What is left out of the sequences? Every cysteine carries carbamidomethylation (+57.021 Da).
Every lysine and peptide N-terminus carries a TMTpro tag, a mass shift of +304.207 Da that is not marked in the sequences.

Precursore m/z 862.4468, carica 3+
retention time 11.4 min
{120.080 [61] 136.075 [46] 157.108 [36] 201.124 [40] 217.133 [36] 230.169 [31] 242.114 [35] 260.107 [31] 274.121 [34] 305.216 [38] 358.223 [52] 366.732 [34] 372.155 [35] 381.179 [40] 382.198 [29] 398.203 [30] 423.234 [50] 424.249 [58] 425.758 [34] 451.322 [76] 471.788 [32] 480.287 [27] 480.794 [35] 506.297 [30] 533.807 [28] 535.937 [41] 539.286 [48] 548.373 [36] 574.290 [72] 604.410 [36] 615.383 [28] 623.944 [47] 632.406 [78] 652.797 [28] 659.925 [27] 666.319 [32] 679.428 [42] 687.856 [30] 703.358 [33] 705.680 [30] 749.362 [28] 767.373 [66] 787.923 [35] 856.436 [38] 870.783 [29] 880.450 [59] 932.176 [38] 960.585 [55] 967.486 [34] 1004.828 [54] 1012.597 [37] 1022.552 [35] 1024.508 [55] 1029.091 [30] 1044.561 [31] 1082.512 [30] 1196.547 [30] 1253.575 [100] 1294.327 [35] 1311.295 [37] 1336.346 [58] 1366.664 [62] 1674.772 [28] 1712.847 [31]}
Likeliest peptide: R[+0.9840]GITNLCVIGGDGSLTGADTFR (confidence 75%); RGITN[+0.9840]LCVIGGDGSLTGADTFR (confidence 10%)
The site of the modification is ambiguous.
Protein match: ATP-dependent 6-phosphofructokinase, muscle type (PFKM, P08237) | Position in protein: 108-129 | Species: Homo sapiens | Precursor neutral mass: 2584.319 Da
Matched peaks (best match): immonium F (120.080), y1-H2O (157.108), tag ion (305.216), b4-H2O^2 (358.223), y3 (423.234), b5^2 (424.249), b6-H2O^2 (471.788), b6^2 (480.794), a3 (604.410), b3-NH3 (615.383), b3 (632.406), y6 (666.319), y7-H2O (749.362), y7 (767.373), precursor-H2O^3 (856.436), y8 (880.450), b6 (960.585), y9 (967.486), y10 (1024.508), y12 (1196.547), y13 (1253.575), y14 (1366.664)

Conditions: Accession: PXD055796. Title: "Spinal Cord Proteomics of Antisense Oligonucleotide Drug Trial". Organism: Homo sapiens. Digestion was done with trypsin. Fragment spectra were generated by HCD and measured on Orbitrap Astral.